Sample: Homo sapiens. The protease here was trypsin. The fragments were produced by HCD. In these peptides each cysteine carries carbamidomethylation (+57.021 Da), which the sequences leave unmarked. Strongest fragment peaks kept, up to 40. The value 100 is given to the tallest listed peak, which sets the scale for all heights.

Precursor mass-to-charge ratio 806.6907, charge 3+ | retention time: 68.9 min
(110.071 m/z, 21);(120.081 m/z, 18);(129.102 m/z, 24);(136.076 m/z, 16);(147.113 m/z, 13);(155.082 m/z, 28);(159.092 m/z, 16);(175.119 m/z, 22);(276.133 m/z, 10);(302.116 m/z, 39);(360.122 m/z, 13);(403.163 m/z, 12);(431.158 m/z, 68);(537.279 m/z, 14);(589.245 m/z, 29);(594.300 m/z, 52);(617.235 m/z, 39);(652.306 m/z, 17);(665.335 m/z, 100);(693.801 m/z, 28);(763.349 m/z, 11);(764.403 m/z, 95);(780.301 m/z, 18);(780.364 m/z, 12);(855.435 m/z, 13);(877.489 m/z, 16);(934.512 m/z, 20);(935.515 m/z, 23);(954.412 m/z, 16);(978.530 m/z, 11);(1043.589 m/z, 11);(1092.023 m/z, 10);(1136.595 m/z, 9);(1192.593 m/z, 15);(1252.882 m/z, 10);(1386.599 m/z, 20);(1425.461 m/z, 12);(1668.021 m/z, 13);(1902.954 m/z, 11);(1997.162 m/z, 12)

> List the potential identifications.
1. [Acetyl]-AGMEWYQTCSNNGLVAGFQSR | near certain, 99%

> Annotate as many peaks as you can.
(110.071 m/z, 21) none;(120.081 m/z, 18) F immonium;(129.102 m/z, 24) none;(136.076 m/z, 16) Y immonium;(147.113 m/z, 13) none;(155.082 m/z, 28) none;(159.092 m/z, 16) W immonium;(175.119 m/z, 22) y1;(276.133 m/z, 10) FQ internal;(302.116 m/z, 39) b3;(360.122 m/z, 13) none;(403.163 m/z, 12) a4;(431.158 m/z, 68) b4;(537.279 m/z, 14) y4;(589.245 m/z, 29) a5;(594.300 m/z, 52) y5;(617.235 m/z, 39) b5;(652.306 m/z, 17) none;(665.335 m/z, 100) y6;(693.801 m/z, 28) none;(763.349 m/z, 11) none;(764.403 m/z, 95) y7;(780.301 m/z, 18) b6;(780.364 m/z, 12) none;(855.435 m/z, 13) none;(877.489 m/z, 16) y8;(934.512 m/z, 20) y9;(935.515 m/z, 23) y9+i;(954.412 m/z, 16) none;(978.530 m/z, 11) none;(1043.589 m/z, 11) none;(1092.023 m/z, 10) none;(1136.595 m/z, 9) none;(1192.593 m/z, 15) none;(1252.882 m/z, 10) none;(1386.599 m/z, 20) none;(1425.461 m/z, 12) none;(1668.021 m/z, 13) none;(1902.954 m/z, 11) none;(1997.162 m/z, 12) none

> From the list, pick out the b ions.
b3, b4, b5 and b6.

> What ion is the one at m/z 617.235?
The identity of the m/z 617.235 peak is b5: the first 5 residues (AGMEW), charge 1+.